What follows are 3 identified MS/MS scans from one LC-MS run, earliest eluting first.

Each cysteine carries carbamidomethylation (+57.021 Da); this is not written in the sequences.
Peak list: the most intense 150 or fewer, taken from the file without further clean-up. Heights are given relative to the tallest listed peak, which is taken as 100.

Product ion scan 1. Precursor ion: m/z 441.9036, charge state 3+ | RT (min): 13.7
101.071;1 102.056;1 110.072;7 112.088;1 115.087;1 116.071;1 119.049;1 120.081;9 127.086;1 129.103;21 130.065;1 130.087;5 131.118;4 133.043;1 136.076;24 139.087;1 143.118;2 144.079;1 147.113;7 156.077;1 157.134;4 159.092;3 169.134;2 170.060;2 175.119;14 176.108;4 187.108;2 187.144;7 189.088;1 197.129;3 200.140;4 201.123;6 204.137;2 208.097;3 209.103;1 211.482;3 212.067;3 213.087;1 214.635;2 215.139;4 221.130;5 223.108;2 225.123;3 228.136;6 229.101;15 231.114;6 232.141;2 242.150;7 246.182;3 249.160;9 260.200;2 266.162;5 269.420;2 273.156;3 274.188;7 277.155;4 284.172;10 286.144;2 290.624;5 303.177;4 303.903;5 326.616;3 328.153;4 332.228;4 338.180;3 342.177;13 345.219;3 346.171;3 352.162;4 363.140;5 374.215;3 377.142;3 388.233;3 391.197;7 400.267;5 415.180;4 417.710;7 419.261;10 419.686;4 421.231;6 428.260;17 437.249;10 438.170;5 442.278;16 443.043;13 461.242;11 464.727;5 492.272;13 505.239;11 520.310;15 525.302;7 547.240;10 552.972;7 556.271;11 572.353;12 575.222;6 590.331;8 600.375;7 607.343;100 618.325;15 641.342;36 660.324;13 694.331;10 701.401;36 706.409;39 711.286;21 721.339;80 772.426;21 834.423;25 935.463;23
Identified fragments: y1 147.113, y2 284.172, y3 421.231, y4 492.272, y6 721.339, y7 834.423, y8 935.463, b2 242.150, y1-18 129.103, y1-17 130.087, y2-18 266.162, b2-17 225.123, imm. Q 101.071, imm. H 110.072, imm. F 120.081
ID: LQFTINDAHHK
Probability: 0.99
Elemental formula: C59H90N18O17 | Matched intensity: 23%

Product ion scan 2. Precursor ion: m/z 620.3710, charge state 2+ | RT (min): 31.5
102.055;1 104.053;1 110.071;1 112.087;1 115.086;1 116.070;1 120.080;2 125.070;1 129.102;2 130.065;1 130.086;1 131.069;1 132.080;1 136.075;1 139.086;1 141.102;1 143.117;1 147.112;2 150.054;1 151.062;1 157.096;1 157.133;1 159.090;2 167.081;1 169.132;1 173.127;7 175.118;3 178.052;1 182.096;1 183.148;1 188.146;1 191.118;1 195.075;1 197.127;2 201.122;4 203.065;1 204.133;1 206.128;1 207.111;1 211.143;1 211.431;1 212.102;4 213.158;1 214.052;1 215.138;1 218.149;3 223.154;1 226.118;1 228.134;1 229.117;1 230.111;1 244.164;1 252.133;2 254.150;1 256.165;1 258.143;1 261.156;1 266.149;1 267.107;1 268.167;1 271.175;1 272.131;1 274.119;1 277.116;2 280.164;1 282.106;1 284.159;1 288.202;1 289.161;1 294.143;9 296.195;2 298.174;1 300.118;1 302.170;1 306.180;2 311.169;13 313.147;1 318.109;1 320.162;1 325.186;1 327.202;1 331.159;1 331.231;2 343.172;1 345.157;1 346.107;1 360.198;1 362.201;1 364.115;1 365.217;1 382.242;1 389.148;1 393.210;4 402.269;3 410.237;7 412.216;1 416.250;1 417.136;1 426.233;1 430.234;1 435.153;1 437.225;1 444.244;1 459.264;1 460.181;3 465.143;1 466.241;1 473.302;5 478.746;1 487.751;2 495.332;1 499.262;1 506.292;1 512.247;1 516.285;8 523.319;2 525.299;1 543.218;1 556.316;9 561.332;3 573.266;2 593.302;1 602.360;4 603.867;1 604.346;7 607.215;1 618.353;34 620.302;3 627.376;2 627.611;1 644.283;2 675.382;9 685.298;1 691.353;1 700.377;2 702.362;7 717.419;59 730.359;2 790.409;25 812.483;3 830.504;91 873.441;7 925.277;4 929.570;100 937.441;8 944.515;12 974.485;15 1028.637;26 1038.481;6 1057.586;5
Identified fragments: y1 175.118, y2 288.202, y5 561.332, y6 618.353, y7 717.419, y8 830.504, y9 929.570, y10 1028.637, b2 212.102, b3 311.169, b4 410.237, b5 523.319, y2-17 271.175, b2-17 195.075, b3-17 294.143, b4-17 393.210, b5-17 506.292, a4 382.242, int. VG-28 129.102, int. VG 157.096, int. PV-28 169.132, int. PV 197.127, int. VI 213.158, int. PVV 296.195, int. VGSS 331.159, imm. R-17 112.087
ID: NPVVIVGSSVLR
Probability: 0.99
Elemental formula: C55H98N16O16 | Matched intensity: 61%
Another precursor seems to contribute: SLTM(ox)DAMAALAK, 2+, precursor 619.81. Ions: y1 147.112, b2 201.122, y2 218.149, b3 302.170, y3 331.231, y4 402.269, y5 473.302, y6 604.346, y7 675.382, y8 790.409, y9 937.441

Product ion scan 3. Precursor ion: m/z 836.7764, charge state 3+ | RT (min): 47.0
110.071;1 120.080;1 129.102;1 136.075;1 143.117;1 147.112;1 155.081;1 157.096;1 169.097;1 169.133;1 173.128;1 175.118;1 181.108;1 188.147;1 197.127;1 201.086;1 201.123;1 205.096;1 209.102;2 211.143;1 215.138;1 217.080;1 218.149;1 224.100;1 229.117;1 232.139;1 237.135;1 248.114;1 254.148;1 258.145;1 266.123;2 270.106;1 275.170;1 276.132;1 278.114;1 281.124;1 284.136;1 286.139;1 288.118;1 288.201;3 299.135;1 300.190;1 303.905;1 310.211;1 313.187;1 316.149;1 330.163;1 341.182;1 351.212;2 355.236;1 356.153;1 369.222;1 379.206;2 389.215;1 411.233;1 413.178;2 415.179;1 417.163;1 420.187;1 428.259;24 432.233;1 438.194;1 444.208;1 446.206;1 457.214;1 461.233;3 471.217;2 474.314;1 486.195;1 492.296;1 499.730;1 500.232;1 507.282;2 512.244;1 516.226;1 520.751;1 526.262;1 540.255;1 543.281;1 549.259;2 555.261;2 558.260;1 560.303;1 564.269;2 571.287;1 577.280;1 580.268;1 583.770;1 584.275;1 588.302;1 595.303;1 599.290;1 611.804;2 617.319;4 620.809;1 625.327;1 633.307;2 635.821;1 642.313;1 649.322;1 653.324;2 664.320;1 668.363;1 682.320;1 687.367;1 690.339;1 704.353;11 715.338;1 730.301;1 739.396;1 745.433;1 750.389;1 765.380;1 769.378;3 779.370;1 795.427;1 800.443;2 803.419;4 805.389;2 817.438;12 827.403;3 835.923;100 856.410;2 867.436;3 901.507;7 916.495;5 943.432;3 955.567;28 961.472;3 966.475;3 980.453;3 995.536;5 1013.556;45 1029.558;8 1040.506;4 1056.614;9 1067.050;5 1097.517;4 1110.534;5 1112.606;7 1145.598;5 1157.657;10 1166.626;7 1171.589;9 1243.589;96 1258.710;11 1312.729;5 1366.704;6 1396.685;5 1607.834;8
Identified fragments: y1 147.112, y2 275.170, y4 461.233, y5 560.303, y6 617.319, y7 704.353, y8 817.438, y9 916.495, y10 1013.556, y10^2 507.282, y11 1112.606, y13 1312.729, b2 157.096, b3 254.148, b4 341.182, b10 1097.517, b10^2 549.259, b12^2 642.313, b13 1396.685, y2-17 258.145, y4-17 444.208, y5-17 543.281, y10-18 995.536, b5-17 438.194, b6-18 584.275, b9-17 943.432, b10-18^2 540.255, b12-18^2 633.307, b13-17^2 690.339, b14-18^2 739.396, a2 129.102, a4 313.187, int. PSN-18 281.124, int. VGE 286.139, int. PSN 299.135, int. VSL 300.190, int. LVP 310.211, int. GPSN 356.153, imm. H 110.071, imm. F 120.080
ID: VGPSNFCVVHVSLVPVISGVGEQK
Probability: 0.90
Elemental formula: C112H182N30O33S | Matched intensity: 23%
Another precursor seems to contribute: HAGLPWELGLAEAHQTLVANDLR, 3+, precursor 837.77. Ions: y1 175.118, b2 209.102, b3 266.123, y2 288.201, b4 379.206, y5 588.302, y8 901.507, y9 1029.558, b11 1145.598, y10 1166.626, y12 1366.704, y15 1607.834

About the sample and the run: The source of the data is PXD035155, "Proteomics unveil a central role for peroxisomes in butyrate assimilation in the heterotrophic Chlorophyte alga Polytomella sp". organism=Polytomella sp. SAG 198.80. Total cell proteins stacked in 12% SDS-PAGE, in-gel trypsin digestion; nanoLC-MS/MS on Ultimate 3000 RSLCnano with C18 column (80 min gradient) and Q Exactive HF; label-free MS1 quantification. Experimental condition: strain: SAG 198.80; material: cells; medium: HAP medium with acetate (1 gC/L); time: exponential growth phase. The digest was prepared with trypsin. Note that the instrument was Q Exactive HF.